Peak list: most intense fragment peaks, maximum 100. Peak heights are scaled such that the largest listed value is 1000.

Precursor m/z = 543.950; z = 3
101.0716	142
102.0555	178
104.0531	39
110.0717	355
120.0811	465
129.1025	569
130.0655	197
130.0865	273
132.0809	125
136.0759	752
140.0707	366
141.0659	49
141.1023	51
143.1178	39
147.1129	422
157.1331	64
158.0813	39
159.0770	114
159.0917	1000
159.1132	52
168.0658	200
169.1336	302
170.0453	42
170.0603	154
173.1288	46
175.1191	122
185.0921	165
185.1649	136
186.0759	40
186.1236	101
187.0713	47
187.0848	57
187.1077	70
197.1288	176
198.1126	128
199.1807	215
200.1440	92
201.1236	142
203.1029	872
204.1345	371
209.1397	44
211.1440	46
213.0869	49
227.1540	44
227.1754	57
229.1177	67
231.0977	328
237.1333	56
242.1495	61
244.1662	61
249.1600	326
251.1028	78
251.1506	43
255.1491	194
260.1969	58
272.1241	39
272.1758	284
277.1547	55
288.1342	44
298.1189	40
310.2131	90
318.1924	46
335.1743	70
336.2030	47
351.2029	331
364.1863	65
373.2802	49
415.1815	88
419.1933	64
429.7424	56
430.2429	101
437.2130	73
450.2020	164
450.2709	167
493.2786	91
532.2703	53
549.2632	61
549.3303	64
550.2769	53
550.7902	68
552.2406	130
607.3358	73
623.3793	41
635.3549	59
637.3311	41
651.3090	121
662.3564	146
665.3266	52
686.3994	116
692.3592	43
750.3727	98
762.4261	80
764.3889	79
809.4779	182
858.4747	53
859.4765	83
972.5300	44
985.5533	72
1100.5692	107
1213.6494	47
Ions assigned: 159.09 = imm. W, 203.10 = a(2), 129.10 = y(1)-H2O, 120.08 = imm. F, 147.11 = y(1), 204.13 = y(2), 110.07 = imm. H, 351.20 = y(3), 231.10 = b(2), 130.09 = y(1)-NH3, 102.06 = imm. E, 450.27 = y(4), 552.24 = DGK[Glutaryl]H internal, 686.40 = y(6), 1100.57 = y(9), 186.12 = y(2)-H2O, 493.28 = y(8)++, 415.18 = DGK[Glutaryl] internal, 607.34 = y(10)++, 437.21 = GK[Glutaryl]H internal, 985.55 = y(8), 187.11 = y(2)-NH3, 550.79 = y(9)++, 213.09 = b(2)-H2O, 336.20 = HVV internal, 1213.65 = y(10)
Peptide: TEWLDGK[Glutaryl]HVVFGK
Certainty: probable
Lower-ranked matches: none found
Chemical formula: C76H112N18O22
Calculated mass: 1628.8199 Da
Taxon: Homo sapiens
Measured neutral mass: 1628.828 Da

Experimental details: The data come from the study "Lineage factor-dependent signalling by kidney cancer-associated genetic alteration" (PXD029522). Taxon: Homo sapiens. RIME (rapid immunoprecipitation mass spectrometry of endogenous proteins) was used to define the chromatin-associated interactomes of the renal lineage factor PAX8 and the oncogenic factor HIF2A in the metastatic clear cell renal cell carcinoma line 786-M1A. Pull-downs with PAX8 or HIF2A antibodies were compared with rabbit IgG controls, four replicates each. Sample details: material: cells; health: clear cell renal cell carcinoma; treatment: anti-PAX8 pull-down. Proteolysis was carried out with trypsin. Fragment spectra were generated by HCD and measured on Q Exactive.